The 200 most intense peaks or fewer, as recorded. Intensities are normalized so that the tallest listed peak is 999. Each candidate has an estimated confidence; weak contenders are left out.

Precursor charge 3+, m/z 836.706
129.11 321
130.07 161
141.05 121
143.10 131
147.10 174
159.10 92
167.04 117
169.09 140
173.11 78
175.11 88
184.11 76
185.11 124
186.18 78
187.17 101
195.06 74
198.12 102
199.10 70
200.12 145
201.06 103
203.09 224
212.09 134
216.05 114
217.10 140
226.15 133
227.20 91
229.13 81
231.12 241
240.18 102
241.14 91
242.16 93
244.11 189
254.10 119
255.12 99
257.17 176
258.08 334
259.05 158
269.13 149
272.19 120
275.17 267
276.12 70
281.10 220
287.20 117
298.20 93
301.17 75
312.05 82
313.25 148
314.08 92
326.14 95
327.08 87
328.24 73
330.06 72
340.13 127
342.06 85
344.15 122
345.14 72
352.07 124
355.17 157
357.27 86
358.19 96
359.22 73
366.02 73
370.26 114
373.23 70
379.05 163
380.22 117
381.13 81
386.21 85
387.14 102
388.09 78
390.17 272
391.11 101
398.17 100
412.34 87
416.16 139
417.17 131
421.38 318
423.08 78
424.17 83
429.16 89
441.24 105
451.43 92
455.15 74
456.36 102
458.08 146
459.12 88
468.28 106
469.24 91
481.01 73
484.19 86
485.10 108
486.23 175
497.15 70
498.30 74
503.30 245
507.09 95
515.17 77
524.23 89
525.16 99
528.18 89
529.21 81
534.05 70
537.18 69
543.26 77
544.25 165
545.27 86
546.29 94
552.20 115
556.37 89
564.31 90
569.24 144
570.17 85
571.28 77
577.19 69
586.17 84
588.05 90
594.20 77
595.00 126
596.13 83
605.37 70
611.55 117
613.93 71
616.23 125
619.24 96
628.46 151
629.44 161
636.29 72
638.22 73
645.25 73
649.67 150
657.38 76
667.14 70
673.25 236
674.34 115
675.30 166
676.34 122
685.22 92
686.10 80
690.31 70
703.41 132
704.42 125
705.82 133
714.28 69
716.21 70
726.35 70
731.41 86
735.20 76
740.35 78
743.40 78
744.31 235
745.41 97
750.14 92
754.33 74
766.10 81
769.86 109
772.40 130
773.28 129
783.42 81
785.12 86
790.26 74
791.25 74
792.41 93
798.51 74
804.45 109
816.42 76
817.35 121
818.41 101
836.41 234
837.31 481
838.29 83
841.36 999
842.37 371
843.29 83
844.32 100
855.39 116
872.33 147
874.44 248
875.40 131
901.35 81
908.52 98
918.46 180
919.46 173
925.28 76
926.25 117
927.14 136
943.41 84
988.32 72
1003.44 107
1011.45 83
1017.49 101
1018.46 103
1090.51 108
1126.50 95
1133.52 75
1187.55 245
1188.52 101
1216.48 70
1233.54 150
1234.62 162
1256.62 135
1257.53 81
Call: AAGSAQGSNQAPNS[+79.9663]PSEGNSLLDQK - 0.99
Elemental formula: C97H159N32O44P | Monoisotopic mass: 2507.0926 Da | Bond coverage: 19 of 24 | From protein: Cingulin-like protein 1 (Cgnl1, Q6AW69) | Residues: 588-612 | Species: Mus musculus | Measured neutral mass: 2507.096 Da | Order not fixed by the main ion series: S8-N9, P12-S14, S20-L21
Explained peaks: 258.08 is y2-17, 129.11 is y1-18, 390.17 is y3, 275.17 is y2, 874.44 is y8, 1187.55 is y11, 503.30 is y4, 744.31 is b9, 257.17 is y2-18, 486.23 is b6, 147.10 is y1, 269.13 is b4-18, 872.33 is b10, 200.12 is b3, 1256.62 is y12-98, 703.41 is y6, 143.10 is b2, 875.40 is y8 13C, 340.13 is b5-18, 817.35 is y7, 287.20 is b4, 855.39 is b10-17, 1090.51 is y10, 1003.44 is y9, 1188.52 is y11 13C, 391.11 is y3 13C, 745.41 is b9 13C, 358.19 is b5, 943.41 is b11, 783.42 is y14^2+, 1257.53 is y12-98 13C, 543.26 is b7

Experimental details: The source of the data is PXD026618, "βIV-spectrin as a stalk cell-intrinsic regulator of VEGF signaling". This one is from Mus musculus. Recorded for this sample: material: endothelial cells. Instrument = Orbitrap Fusion Lumos. Fragment m/z values are accurate only to about 0.5.